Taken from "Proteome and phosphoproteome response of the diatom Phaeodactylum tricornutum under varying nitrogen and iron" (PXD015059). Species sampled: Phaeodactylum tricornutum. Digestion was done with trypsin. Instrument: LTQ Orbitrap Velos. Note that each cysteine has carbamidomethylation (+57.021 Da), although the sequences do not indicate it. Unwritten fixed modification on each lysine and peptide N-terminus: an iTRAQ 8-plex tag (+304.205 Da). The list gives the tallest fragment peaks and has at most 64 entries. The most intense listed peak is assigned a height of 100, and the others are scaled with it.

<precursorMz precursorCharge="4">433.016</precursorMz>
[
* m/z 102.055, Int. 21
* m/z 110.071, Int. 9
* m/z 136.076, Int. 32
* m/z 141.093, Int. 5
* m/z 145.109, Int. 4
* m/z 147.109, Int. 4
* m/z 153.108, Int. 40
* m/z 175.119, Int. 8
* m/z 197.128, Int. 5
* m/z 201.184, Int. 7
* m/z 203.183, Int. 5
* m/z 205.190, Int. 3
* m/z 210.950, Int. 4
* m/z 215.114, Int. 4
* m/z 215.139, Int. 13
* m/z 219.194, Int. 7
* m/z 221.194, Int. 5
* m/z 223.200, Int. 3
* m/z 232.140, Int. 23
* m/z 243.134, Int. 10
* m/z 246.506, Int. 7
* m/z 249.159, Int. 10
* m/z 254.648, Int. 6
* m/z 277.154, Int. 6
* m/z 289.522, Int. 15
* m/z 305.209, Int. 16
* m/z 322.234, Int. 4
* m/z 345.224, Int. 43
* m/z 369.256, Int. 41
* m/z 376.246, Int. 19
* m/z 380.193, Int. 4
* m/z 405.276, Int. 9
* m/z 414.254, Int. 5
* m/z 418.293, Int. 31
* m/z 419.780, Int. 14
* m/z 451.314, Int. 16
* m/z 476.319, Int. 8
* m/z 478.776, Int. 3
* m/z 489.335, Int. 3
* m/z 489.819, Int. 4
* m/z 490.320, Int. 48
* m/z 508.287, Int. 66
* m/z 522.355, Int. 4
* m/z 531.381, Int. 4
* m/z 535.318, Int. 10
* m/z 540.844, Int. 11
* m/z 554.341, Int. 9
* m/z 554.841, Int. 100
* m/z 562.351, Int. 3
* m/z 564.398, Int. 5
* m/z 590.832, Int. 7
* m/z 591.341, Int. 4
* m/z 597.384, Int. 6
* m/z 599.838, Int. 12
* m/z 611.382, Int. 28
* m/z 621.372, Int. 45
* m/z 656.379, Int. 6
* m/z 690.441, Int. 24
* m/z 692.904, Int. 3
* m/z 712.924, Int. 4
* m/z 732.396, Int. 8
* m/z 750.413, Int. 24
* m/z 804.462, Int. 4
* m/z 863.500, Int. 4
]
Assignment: KEIELYIGR
Certainty: very high, 99%
Other contenders: none found
Monoisotopic mass: 1728.0395 Da
Observed mass: 1728.035 Da
Residues the ladder does not order: none
Identified fragments: 554.841 b4 2+ | 508.287 y4 | 490.320 b3 2+ | 621.372 y5 | 345.224 y3 | 369.256 b1 2+ | 136.076 imm. Y | 611.382 b5 2+ | 750.413 y6 | 232.140 y2 | 102.055 imm. E | 215.139 int. EI-CO | 249.159 int. LY-CO | 243.134 int. EI | 732.396 y6-H2O | 175.119 y1 | 277.154 int. LY | 254.648 y4 2+ | 863.500 y7 | 215.114 y2-NH3